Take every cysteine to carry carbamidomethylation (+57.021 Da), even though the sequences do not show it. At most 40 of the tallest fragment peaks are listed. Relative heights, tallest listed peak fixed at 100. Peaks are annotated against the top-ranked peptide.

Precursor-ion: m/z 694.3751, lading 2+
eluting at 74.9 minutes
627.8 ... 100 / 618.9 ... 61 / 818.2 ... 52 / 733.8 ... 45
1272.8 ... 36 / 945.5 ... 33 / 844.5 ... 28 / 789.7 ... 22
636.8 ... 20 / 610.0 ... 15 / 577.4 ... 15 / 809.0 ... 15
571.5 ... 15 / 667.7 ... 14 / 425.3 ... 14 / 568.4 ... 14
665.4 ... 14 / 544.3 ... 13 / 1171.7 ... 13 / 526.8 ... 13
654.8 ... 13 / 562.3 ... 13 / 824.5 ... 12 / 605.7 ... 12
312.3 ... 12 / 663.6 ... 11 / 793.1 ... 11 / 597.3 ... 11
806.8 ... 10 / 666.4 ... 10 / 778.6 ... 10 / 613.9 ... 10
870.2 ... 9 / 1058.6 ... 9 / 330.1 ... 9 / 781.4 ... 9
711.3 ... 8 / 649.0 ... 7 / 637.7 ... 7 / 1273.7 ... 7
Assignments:
* 844.5 = y8
* 945.5 = y9
* 1058.6 = y10
* 1272.8 = y12
* 330.1 = b3
* 544.3 = b5
* 1171.7 = b11
* 571.5 = y11-H2O^2
* 425.3 = b4-H2O
* 627.8 = y12-H2O^2 or b12-H2O^2
* 636.8 = y12^2 or b12^2
* 1273.7 = y12 13C
Best hit: DLTITPRATTTTP
Confidence: very likely, 85%
Molecular formula: C59H102N16O22 | Mass error: +0.1 ppm | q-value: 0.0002 | Species: Schizosaccharomyces pombe | Observed mass: 1386.736 Da

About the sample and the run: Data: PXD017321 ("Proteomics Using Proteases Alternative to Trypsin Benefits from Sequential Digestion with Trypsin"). The sample material stems from Schizosaccharomyces pombe OY26. Experimental condition: strain: oy26; material: whole cell lysate; extract: in-gel digest with AspN. The proteins underwent Asp-N digestion. The mass spectrometer used was LTQ Orbitrap Elite, with CID as the fragmentation method. MS2 resolution: low (0.5 m/z tolerance).